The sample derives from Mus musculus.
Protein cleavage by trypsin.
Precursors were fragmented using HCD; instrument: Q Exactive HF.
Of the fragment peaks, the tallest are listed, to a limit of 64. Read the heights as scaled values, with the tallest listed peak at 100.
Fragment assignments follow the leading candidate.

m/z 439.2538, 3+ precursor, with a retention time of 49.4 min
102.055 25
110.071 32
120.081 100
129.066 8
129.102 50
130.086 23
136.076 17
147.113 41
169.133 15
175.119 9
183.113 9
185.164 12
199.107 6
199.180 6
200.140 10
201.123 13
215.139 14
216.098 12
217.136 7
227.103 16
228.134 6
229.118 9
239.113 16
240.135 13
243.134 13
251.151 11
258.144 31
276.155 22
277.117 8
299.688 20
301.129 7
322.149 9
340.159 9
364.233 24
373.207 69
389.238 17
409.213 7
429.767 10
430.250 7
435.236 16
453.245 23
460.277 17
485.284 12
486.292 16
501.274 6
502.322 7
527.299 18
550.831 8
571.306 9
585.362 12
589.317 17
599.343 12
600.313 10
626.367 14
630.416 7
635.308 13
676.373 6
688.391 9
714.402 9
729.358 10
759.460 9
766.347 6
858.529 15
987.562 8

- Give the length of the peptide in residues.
  Peptide length = 11 residues.

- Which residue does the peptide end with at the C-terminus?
  Lysine (K).

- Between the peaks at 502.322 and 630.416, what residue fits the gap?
  Measured gap 128.094 versus residue mass 128.095: a match to lysine (K).

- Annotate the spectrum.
  147.113 -> y1; 276.155 -> y2; 389.238 -> y3; 502.322 -> y4; 630.416 -> y5; 759.460 -> y6; 858.529 -> y7; 429.767 -> y7++; 987.562 -> y8; 550.831 -> y9++; 216.098 -> b2; 129.102 -> y1-H2O; 130.086 -> y1-NH3; 258.144 -> y2-H2O; 485.284 -> y8-H2O++; 599.343 -> y10-NH3++; 102.055 -> imm(E)

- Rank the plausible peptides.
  {"TNLEVEKLLEK": 0.99}
Probably co-isolated: IIHYVVEALEK, charge 3, m/z 438.59; its peaks: 364.233 -> b3; 460.277 -> y4; 527.299 -> b4; 589.317 -> y5; 626.367 -> b5; 688.391 -> y6